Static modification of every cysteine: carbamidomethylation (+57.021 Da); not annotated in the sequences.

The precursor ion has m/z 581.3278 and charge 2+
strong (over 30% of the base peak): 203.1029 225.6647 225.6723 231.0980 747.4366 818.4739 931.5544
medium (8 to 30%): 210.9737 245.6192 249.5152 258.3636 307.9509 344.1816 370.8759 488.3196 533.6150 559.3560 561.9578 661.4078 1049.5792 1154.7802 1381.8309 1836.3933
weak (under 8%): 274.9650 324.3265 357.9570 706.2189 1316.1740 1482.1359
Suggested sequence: TELASTASLLR
Confidence: high, 99%
PTMs: none
Molecular formula: C49H88N14O18
Theoretical neutral mass: 1160.6401 Da
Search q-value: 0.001
Protein match: Transcription factor JunD (JUND, P17535)
Position in protein: 308-318
Taxon: Homo sapiens
Precursor neutral mass: 1160.641 Da
Specificity: one end was not made by the enzyme
Fragment assignments: 203.10: a2, 231.10: b2, 344.18: b3, 488.32: y4, 559.36: y5, 747.44: y7, 818.47: y8, 931.55: y9

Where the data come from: Sample origin: Homo sapiens. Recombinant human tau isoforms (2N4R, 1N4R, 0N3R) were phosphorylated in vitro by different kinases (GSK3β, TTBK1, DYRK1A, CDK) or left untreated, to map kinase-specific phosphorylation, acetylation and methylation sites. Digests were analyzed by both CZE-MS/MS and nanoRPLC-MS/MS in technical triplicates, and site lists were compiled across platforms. Sample details: material: recombinant tau protein; treatment: GSK3β in vitro phosphorylation; tau isoform: 0N3R. Proteolysis was carried out with trypsin. Instrument: Orbitrap Exploris 480 (fragmentation by HCD).